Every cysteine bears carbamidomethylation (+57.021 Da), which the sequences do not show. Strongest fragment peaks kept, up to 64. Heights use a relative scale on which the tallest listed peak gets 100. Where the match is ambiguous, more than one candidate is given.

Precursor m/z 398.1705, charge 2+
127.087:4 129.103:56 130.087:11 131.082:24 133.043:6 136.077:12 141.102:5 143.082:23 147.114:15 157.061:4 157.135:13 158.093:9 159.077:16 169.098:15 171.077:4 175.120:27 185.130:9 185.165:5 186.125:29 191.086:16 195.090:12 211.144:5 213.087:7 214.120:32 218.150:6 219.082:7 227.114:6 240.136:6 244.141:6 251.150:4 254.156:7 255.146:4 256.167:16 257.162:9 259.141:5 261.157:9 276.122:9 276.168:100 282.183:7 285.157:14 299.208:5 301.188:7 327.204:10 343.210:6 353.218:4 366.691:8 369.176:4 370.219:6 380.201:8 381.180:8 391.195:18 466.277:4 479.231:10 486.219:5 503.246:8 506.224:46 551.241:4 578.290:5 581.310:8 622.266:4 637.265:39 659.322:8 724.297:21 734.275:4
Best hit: ASMDDTR
Probability correct: 99%
Competing matches: none found
Modified residues: none | Formula: C29H50N10O14S | Calculated monoisotopic mass: 794.3229 Da | Explained intensity: 37% | Backbone bonds with an ion: 6 of 6 | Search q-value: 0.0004 | Residues whose order the peaks leave open: none
Ion assignments: 131.082 [a2], 158.093 [y1-NH3], 159.077 [b2], 175.120 [y1], 259.141 [y2-NH3], 276.168 [y2], 391.195 [y3], 506.224 [y4], 637.265 [y5], 724.297 [y6]

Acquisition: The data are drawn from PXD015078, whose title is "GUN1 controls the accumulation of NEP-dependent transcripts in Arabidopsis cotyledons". The material is from Arabidopsis thaliana. The protein sample was treated with trypsin for digestion. Recorded on Q Exactive.